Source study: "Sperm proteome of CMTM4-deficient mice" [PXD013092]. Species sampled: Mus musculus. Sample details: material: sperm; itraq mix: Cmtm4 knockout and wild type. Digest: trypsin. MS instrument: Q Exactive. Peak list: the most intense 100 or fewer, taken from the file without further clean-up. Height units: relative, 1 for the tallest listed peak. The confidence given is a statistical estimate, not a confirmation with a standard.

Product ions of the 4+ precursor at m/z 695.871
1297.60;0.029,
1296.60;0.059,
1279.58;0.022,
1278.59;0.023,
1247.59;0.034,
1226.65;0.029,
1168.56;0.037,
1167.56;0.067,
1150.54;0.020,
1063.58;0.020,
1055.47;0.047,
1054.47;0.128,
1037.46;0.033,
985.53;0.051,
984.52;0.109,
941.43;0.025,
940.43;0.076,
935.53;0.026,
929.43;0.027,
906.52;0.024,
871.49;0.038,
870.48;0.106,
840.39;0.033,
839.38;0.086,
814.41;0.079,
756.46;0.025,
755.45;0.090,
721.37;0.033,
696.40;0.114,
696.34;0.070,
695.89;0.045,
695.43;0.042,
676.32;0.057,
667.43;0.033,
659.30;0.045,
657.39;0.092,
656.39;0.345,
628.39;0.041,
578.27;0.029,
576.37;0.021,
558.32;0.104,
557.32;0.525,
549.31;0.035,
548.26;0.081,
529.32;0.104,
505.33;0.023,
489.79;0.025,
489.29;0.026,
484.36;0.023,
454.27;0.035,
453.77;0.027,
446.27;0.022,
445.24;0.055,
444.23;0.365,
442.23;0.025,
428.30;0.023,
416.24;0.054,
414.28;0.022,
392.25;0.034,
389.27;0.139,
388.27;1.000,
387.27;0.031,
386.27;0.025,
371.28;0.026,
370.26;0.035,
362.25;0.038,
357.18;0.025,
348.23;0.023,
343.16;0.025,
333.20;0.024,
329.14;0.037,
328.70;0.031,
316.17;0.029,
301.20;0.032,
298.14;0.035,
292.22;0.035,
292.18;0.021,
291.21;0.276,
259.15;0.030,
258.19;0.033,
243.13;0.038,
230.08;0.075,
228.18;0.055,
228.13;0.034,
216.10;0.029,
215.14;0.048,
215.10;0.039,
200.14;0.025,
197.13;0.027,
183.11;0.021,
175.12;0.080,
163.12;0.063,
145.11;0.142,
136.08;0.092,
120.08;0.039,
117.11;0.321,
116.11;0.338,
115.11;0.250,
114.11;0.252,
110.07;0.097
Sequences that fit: {"[+144.1021]-NGQLVVDNLEINTYQC[+57.0215]K[+144.1021]DPK[+144.1021]": "99%"}
Elemental formula: C112[13C]9H198N31[15N]3O38S
Calculated monoisotopic mass: 2779.4540 Da
Explained intensity: 72%
Bonds covered: 14 of 19
Fragment assignments:
y1: 291.21
y2: 388.27
y5: 935.53
y6: 1063.58
y9++: 721.37
b1: 259.15
b2: 316.17
b3: 444.23
b4: 557.32
b5: 656.39
b6: 755.45
b7: 870.48
b8: 984.52
b10: 1226.65
y2-H2O: 370.26
a3: 416.24
a4: 529.32
a5: 628.39
int(NL-CO): 200.14
int(VD): 215.10
int(LE-CO): 215.14
int(NT): 216.10
int(NL): 228.13
int(DN): 230.08
int(LE): 243.13
int(VDN): 329.14
int(DNL): 343.16
int(NLE): 357.18
int(VDNL): 442.23
int(C[+57.0215]K[+144.1021]D): 548.26
int(QC[+57.0215]K[+144.1021]D): 676.32
immonium Y: 136.08
tag ion: 145.11
reporter: 114.11
reporter: 115.11
reporter: 116.11
reporter: 117.11
y1 M+1: 292.22
y2 M+1: 389.27
b3 M+1: 445.24
b4 M+1: 558.32
b5 M+1: 657.39
b6 M+1: 756.46
b7 M+1: 871.49
b8 M+1: 985.53